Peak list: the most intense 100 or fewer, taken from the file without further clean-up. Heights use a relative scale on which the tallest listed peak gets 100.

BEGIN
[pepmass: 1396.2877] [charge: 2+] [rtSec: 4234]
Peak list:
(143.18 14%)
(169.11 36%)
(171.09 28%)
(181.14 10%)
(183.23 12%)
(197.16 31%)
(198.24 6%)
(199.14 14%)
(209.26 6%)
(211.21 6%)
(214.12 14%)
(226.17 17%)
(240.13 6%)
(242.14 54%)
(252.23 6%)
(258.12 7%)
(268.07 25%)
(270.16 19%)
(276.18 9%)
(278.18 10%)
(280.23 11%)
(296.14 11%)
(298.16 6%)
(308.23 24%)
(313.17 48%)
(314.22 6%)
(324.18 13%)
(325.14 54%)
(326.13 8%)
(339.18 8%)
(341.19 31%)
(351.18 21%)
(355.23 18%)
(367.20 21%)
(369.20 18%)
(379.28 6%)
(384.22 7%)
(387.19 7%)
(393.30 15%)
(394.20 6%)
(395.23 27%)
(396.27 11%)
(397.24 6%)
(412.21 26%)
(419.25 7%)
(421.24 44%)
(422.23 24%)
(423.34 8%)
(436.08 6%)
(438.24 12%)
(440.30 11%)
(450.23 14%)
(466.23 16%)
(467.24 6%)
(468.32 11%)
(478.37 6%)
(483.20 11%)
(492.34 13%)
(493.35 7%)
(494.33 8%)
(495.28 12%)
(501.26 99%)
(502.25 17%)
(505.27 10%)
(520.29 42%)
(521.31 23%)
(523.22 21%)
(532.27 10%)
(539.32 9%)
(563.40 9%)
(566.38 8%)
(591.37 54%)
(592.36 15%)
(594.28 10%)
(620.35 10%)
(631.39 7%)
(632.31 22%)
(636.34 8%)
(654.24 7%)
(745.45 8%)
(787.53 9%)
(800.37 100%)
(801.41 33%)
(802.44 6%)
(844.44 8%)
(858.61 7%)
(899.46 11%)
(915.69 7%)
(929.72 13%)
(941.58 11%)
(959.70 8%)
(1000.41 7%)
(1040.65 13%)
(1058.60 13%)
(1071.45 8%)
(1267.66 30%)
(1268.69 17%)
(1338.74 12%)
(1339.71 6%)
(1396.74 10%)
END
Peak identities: 276.18 -> y2 +EK | 501.26 -> y4 +PQ | 632.31 -> y5 +M | 800.37 -> y7 +PA | 899.46 -> y8 +V | 1000.41 -> y9 +T | 1071.45 -> y10 +A | 1267.66 -> y12 +PV | 1338.74 -> y13 +A | 929.72 -> y18(2+) | 171.09 -> b2 +AV | 242.14 -> b3 +A | 341.19 -> b4 +V | 412.21 -> b5 +A | 258.12 -> y2-H2O | 387.19 -> y3-NH3 | 483.20 -> y4-H2O | 143.18 -> a2 | 214.12 -> a3 | 313.17 -> a4 | 384.22 -> a5 | 502.25 -> y4 13C | 801.41 -> y7 13C | 1268.69 -> y12 13C | 1339.71 -> y13 13C
Interpretation: AVAVAPTPVQPPIIVAPVATVPAMPQEK
Chance of being right: 99%
Runners-up: -
Formula: C129H215N31O35S; Theoretical neutral mass: 2790.5718 Da; Share of listed intensity explained: 38%; Cleavages seen: 14 of 27; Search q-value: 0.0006; From protein: Ribosome-binding protein 1 (RRBP1, Q9P2E9); Specificity: one end was not made by the enzyme; Residues the ladder does not order: A1-V2, P6-Q10, P11-V15, P17-V18, P22-A23, P25-Q26, E27-K28

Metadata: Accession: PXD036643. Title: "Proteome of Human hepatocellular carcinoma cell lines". organism=Homo sapiens. Sample details: run type: fraction series; strain: HCCLM3; material: cultured cells; health: hepatocellular carcinoma; medium: DMEM with 10% fetal bovine serum; extract: whole-cell lysate tryptic peptides, high-pH reversed-phase fractionated; fraction: 1. Digestion protease: trypsin. Instrument and fragmentation method: Q Exactive HF, HCD. The fragment scans are low resolution (about ±0.5 m/z).